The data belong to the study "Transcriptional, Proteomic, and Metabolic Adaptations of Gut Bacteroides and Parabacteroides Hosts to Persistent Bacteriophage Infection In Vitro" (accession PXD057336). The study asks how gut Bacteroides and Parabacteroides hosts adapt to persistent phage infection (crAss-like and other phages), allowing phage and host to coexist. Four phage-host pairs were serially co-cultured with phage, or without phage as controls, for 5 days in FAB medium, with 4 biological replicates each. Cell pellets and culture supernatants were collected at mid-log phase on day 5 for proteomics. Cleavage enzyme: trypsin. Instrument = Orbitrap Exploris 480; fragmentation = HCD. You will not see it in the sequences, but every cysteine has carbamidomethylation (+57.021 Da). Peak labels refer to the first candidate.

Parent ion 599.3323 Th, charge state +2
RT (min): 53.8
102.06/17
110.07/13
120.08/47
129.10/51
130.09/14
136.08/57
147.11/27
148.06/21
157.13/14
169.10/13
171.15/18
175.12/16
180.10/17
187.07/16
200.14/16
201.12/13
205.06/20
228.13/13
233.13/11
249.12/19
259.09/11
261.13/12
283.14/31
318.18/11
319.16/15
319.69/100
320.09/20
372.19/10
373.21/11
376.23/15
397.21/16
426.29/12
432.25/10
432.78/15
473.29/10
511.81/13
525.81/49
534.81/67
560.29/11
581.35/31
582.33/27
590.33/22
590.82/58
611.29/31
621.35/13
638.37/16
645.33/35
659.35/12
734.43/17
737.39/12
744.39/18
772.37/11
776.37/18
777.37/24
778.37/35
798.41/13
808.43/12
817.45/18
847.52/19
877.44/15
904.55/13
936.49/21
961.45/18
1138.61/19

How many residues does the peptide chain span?
It contains 10 residues.

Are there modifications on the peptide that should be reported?
No, none.

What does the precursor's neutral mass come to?
1196.650 Da [(m/z − 1.00728) × 2].

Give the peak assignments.
102.06 → imm. E
148.06 → y1
259.09 → y2-18
319.69 → b5(2+)
376.23 → b6(2+)
426.29 → b3
432.78 → b7(2+)
525.81 → b9(2+)
560.29 → y5
590.33 → parent-18(2+)
590.82 → parent-17(2+)
621.35 → b5-17
638.37 → b5
734.43 → b6-17
772.37 → y7
847.52 → b7-17
904.55 → b8-17

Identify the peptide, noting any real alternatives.
  RLRPDLLGEE | 0.99